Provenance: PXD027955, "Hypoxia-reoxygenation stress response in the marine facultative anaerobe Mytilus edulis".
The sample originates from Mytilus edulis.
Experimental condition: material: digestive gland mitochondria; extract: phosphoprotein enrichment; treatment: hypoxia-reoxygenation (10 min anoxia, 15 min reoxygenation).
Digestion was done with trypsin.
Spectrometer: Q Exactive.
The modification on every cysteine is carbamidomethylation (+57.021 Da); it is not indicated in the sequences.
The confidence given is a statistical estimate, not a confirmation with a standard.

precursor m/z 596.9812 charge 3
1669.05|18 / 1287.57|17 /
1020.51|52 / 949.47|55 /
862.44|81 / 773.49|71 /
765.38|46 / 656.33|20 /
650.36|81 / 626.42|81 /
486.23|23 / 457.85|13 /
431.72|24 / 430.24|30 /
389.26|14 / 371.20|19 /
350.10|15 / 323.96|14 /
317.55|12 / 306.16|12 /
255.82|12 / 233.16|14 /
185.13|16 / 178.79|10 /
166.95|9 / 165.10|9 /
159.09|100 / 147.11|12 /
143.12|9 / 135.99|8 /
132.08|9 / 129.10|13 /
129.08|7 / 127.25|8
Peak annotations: a2 at 143.12, imm. W at 159.09, internal-AI at 185.13, y7 2+ at 431.72, internal-ADLW at 486.23, y5 at 650.36, b6 at 656.33, y6 at 765.38, y7 at 862.44, y8 at 949.47, y9 at 1020.51
Candidate: VADLWAIASPDFQISR
Estimated probability: 90%
PTMs: none
Chemical formula: C82H125N21O24
Calculated monoisotopic mass: 1787.9206 Da
Share of listed intensity explained: 54%
Backbone bonds with an ion: 6 of 15
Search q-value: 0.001
Species: Mytilus edulis
Neutral mass: 1787.922 Da
Residues the ladder does not order: V1-A6, F12-R16